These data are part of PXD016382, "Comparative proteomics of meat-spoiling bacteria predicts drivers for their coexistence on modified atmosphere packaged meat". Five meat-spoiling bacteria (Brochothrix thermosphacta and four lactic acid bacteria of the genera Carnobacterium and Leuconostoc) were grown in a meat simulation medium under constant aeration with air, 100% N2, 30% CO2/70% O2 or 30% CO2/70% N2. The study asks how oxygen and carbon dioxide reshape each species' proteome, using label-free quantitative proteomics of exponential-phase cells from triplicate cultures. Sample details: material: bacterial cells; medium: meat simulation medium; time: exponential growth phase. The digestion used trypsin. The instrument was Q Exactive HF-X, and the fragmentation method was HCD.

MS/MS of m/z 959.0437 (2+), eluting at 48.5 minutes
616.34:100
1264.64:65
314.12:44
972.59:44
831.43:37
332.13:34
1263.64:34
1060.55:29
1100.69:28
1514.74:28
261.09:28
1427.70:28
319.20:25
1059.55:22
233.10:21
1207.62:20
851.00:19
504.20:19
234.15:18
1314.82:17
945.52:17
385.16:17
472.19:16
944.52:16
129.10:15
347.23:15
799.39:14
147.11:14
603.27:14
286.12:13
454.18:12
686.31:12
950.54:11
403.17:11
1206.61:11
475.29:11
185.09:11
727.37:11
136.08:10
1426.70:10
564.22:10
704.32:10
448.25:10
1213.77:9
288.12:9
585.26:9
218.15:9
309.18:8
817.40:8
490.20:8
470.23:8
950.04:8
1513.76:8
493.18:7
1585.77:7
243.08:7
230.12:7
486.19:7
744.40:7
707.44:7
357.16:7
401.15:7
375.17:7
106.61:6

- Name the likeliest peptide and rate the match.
  TDTGEVTIKPTSLVQLSK (prob. 99%)

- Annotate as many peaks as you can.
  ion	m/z
y1	147.11
y2	234.15
y3	347.23
y4	475.29
y9	972.59
y10	1100.69
y11	1213.77
y12	1314.82
y13(2+)	707.44
y16(2+)	851.00
b5	504.20
b6	603.27
b7	704.32
b8	817.40
y1-H2O	129.10
b5-H2O	486.19
b6-H2O	585.26
b7-H2O	686.31
b8-H2O	799.39
precursor-H2O(2+)	950.04
precursor-NH3(2+)	950.54
internal TGE	288.12
Likely co-fragmented peptide: EMAASYGFDISQPAETAK [z=2] - y2 218.15, b2 261.09, y3 319.20, b3 332.13, b4 403.17, y4 448.25, b5 490.20, y6 616.34, y7 744.40, y8 831.43, y9 944.52, y10 1059.55, y11 1206.61, y12 1263.64, y13 1426.70